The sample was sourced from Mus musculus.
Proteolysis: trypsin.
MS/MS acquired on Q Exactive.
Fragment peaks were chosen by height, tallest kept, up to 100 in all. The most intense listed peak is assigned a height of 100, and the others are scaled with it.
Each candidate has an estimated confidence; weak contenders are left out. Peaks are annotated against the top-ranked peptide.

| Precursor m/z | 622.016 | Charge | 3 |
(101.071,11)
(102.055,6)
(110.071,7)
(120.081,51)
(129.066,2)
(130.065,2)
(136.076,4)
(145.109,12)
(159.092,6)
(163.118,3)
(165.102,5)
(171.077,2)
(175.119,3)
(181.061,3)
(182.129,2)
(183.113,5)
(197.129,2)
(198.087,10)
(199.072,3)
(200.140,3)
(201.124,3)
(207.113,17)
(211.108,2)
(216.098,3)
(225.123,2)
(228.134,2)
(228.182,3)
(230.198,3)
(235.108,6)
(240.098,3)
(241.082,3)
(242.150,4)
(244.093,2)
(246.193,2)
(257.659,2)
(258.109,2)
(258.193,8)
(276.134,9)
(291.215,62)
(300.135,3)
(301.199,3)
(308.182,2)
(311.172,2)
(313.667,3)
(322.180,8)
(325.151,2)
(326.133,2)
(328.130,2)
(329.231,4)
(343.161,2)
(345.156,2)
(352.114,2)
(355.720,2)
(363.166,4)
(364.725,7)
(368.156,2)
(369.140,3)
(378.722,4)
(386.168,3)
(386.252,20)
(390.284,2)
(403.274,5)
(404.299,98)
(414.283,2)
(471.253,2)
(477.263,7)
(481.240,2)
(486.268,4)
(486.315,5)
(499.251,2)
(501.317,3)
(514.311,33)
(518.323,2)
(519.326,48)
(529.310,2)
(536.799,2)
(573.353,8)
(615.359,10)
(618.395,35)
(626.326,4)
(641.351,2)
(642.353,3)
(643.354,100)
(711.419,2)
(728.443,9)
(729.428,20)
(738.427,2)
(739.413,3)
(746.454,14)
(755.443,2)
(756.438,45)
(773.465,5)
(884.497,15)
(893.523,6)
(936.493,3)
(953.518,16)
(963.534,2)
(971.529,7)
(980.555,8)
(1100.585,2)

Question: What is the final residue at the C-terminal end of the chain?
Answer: It is lysine (K).

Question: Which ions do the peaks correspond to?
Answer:
b4 643.354
y2 404.299
y1 291.215
F immonium 120.081
y3 519.326
b5 756.438
y4 618.395
b3 514.311
b2 386.252
y5-17 729.428
internal SF-28 207.113
b7-18 953.518
b6 884.497
y5 746.454
intact tag 145.109
Q immonium 101.071
internal QS-18 198.087
a4 615.359
y5-18 728.443
internal FQ 276.134
b1 258.193
y7 980.555
y5-18(2+) 364.725
b7 971.529
internal SF 235.108
y6 893.523
E immonium 102.055
a3 486.315
b4-17 626.326
internal LQ 242.150
internal QSF 363.166
a1 230.198
internal QS 216.098
internal QV-28 200.140
internal QQE 386.168
b5-17 739.413
y3-18 501.317
internal QE-18 240.098
internal QSF-18 345.156
b5-18 738.427
internal QVD 343.161
y7-17 963.534
internal QE 258.109
b8-18 1100.585
internal QQE-18 368.156
internal QV 228.134
internal QQEL 499.251

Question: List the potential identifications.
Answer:
  [iTRAQ4plex]-IQQELQSFQVDLK[iTRAQ4plex]	very strong, 99%

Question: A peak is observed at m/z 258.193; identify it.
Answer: The ion at m/z 258.193 is b1, corresponding to the first residue (I), charge 1+.

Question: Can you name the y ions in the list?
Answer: y1, y2, y3, y4, y5, y6 and y7.

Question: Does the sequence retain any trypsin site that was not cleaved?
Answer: None.